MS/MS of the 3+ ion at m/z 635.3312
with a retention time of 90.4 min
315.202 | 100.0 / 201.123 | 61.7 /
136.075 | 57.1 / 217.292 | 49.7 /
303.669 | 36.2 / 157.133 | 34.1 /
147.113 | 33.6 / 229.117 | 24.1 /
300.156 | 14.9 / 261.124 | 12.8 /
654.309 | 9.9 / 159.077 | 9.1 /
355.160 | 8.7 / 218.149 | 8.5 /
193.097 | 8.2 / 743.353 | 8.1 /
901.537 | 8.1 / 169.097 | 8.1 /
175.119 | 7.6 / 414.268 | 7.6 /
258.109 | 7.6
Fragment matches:
m/z 147.11: y(1)+ +K
m/z 218.15: y(2)+ +A
m/z 315.20: y(3)+ +P
m/z 414.27: y(4)+ +V
m/z 229.12: b(2)+ +N(deam)L
m/z 300.16: b(3)+ +A
m/z 743.35: b(8)+
m/z 654.31: b(7)-H2O+
m/z 201.12: a(2)+
m/z 159.08: AS internal
m/z 169.10: PA internal
m/z 258.11: DAA internal
m/z 136.08: immonium Y
Likeliest peptide: N(deam)LASVDAAVVNNSYAVPAK
Confidence: probable
Chemical formula: C83H134N22O29 | Calculated monoisotopic mass: 1902.9687 Da | Precursor error: +1.6 ppm | Explained intensity: 68% | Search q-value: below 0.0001 | Neutral mass: 1902.972 Da

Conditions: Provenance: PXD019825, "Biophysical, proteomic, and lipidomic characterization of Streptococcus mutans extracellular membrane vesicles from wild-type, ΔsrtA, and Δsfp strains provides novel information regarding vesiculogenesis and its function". This one is from Streptococcus mutans serotype C. Recorded for this sample: material: cytoplasmic membrane; medium: Terleckyj defined medium; genotype: wild type. Protein cleavage by trypsin. Which instrument? Q Exactive HF.